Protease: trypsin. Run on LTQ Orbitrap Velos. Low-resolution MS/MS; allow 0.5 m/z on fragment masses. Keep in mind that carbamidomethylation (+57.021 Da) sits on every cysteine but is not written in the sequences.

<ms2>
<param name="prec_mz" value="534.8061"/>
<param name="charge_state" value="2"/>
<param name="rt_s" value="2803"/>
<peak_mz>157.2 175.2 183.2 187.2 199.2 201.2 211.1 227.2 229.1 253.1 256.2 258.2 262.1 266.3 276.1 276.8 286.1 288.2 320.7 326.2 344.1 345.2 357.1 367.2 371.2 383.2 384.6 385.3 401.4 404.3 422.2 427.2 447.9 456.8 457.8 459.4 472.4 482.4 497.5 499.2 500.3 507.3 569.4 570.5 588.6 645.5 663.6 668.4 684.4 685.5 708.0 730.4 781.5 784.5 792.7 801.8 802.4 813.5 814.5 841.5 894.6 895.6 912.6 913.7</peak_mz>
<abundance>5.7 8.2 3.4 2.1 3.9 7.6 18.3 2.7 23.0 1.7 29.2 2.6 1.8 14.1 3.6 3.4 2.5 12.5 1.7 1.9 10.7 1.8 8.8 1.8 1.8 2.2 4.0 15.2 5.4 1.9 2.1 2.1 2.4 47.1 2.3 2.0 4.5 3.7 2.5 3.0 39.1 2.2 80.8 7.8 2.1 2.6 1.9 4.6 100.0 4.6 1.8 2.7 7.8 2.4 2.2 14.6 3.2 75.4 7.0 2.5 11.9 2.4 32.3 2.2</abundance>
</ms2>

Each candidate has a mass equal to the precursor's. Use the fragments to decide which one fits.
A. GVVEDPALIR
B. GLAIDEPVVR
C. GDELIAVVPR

GVVEDPALIR, candidate A.

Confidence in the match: very strong
Peak assignments:
175.2 y1
288.2 y2
401.4 y3
472.4 y4
569.4 y5
684.4 y6
813.5 y7
912.6 y8
456.8 y8 2+
256.2 b3
385.3 b4
500.3 b5
668.4 b7
781.5 b8
367.2 b4-H2O
482.4 b5-H2O
357.1 a4
894.6 b9 or y8-H2O
570.5 y5 isotope
685.5 y6 isotope
814.5 y7 isotope
913.7 y8 isotope